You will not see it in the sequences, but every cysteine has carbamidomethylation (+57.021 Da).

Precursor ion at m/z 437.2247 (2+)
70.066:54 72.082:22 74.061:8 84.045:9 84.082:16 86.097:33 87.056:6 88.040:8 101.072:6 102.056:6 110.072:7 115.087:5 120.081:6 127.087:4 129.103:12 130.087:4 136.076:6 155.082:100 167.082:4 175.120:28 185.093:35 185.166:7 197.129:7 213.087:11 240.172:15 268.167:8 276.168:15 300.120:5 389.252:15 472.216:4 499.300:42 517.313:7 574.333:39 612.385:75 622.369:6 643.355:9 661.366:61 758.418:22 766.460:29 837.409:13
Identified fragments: 175.120 y1; 276.168 y2; 389.252 y3; 517.313 y4; 574.333 y5; 661.366 y6; 758.418 y7; 213.087 b2; 300.120 b3; 499.300 y4-H2O; 643.355 y6-H2O; 88.040 a1; 185.093 a2; 70.066 imm(P); 74.061 imm(T); 84.045 imm(Q-NH3); 86.097 imm(L/I); 101.072 imm(Q)
First choice: DPSGQITR [99%]
Mods: none | Molecular formula: C35H60N12O14 | Monoisotopic mass: 872.4352 Da | Mass error: -0.4 ppm | Bond coverage: 7 of 7 | Species: Enterobacter cloacae | Order taken from the database: none

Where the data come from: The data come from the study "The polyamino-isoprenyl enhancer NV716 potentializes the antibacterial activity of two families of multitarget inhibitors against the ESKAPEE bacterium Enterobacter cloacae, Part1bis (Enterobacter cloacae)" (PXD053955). The specimen is from Enterobacter cloacae. Sample details: strain: ATCC 23355; material: cell lysate; extract: streptavidin enrichment of click-labelled proteins. For digestion, trypsin was used. Tandem mass spectra were obtained on Q Exactive Plus. Where isotope peaks gave a fragment's charge, it was converted to its singly charged m/z.